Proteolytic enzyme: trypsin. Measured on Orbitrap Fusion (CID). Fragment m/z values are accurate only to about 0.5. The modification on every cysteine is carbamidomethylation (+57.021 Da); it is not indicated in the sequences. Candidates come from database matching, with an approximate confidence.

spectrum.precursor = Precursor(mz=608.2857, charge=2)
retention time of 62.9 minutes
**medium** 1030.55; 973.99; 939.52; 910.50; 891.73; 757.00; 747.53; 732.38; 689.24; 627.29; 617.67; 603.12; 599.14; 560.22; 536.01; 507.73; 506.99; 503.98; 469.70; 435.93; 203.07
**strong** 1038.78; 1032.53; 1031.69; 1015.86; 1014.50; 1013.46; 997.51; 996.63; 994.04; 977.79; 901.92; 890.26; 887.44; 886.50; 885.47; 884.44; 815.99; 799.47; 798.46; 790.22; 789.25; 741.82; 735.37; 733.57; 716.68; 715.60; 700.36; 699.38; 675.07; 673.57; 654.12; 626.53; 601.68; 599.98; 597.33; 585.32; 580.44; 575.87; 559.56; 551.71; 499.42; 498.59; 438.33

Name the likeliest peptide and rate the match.
SDQSVNFGFSK
Confidence in the match: secure
Runners-up: none found

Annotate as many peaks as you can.
438.33 (y4) | 585.32 (y5 +F) | 699.38 (y6 +N) | 798.46 (y7 +V) | 885.47 (y8 +S) | 1013.46 (y9 +Q) | 203.07 (b2 +SD)

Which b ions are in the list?
b2.